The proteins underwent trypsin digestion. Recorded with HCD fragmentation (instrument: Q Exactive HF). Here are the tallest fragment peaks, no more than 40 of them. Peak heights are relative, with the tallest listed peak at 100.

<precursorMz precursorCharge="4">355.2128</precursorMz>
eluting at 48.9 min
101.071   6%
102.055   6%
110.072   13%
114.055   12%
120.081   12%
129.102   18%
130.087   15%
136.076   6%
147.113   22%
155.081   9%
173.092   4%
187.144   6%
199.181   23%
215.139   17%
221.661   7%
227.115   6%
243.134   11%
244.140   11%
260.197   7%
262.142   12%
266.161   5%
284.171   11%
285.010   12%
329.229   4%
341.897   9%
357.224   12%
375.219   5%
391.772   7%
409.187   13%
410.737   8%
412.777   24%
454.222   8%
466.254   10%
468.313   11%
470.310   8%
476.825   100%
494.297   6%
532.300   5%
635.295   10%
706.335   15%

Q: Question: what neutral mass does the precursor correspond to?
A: 1416.822 Da; that is (m/z − 1.00728) times 4.

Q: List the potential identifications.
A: SRLLQAGFRELK (99%)

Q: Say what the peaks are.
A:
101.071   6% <imm(Q)>
102.055   6% <imm(E)>
110.072   13% <?>
114.055   12% <?>
120.081   12% <imm(F)>
129.102   18% <y1-H2O>
130.087   15% <y1-NH3>
136.076   6% <?>
147.113   22% <y1>
155.081   9% <?>
173.092   4% <?>
187.144   6% <?>
199.181   23% <?>
215.139   17% <?>
221.661   7% <?>
227.115   6% <b2-NH3>
243.134   11% <?>
244.140   11% <b2>
260.197   7% <y2>
262.142   12% <?>
266.161   5% <?>
284.171   11% <?>
285.010   12% <?>
329.229   4% <a3>
341.897   9% <?>
357.224   12% <b3>
375.219   5% <y6 2+>
391.772   7% <?>
409.187   13% <?>
410.737   8% <y7 2+>
412.777   24% <?>
454.222   8% <?>
466.254   10% <y8-NH3 2+>
468.313   11% <?>
470.310   8% <b4>
476.825   100% <?>
494.297   6% <?>
532.300   5% <?>
635.295   10% <?>
706.335   15% <?>